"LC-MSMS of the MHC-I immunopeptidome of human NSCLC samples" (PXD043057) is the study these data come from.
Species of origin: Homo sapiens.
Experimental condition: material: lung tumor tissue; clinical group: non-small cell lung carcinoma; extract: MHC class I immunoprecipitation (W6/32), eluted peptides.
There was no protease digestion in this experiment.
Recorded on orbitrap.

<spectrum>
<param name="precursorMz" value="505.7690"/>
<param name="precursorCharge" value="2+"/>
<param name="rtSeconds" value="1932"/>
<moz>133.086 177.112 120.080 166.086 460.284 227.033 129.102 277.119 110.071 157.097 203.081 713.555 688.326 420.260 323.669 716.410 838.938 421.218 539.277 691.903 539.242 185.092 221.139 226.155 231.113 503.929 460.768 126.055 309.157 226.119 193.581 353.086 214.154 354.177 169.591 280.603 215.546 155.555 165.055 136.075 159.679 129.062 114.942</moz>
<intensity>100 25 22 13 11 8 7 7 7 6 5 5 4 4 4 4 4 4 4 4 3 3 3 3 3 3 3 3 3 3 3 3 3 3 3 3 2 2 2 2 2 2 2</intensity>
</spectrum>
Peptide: KPPPPAQEF
Confidence: secure, 99%
Modified residues: none; Formula: C48H71N11O13; Source protein: Ral GTPase-activating protein subunit beta (RALGAPB, Q86X10); Location: 1097-1105; Organism: Homo sapiens; Neutral mass: 1009.523 Da
Fragment matches: 166.09 is y1 | 688.33 is y6 | 226.16 is b2 | 420.26 is b4 | 716.41 is b7 | 277.12 is y2-H2O | 120.08 is immonium F